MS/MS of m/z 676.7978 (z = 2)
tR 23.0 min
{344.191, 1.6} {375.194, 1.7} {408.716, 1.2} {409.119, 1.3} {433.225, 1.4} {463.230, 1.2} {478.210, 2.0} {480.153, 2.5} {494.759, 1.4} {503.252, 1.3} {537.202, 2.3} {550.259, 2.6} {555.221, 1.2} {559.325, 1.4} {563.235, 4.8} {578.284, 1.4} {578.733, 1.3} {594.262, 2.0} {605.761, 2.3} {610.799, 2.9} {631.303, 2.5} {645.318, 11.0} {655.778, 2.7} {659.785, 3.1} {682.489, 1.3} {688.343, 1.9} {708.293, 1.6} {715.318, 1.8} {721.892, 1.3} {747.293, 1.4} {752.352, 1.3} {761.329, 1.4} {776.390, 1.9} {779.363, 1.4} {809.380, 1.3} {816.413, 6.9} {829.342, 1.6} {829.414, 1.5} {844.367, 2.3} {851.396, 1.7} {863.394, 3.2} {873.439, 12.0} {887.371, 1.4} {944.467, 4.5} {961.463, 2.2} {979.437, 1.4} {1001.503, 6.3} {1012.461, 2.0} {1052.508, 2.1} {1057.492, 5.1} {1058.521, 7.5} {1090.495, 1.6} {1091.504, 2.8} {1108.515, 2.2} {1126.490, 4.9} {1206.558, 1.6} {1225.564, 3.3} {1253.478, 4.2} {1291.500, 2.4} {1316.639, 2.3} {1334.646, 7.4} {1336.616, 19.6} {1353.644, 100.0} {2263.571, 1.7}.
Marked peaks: 375.194 is y3 | 816.413 is y8 | 408.716 is y8++ | 873.439 is y9 | 944.467 is y10 | 1001.503 is y11 | 1058.521 is y12 | 409.119 is b4 | 480.153 is b5 | 645.318 is y6-NH3
Sequences that fit:
1) M[+15.9949]M[+15.9949]GGAGPGSSLEAR, fairly high, 90%
Chemical formula: C52H89N17O21S2
Error: -3.7 ppm
Protein match: Protein Wiz (WIZ, O95785)

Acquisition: Organism of origin: Homo sapiens. Sample conditions: material: esophageal biopsy. Protein digestion was performed with trypsin. Measured on timsTOF Pro 2.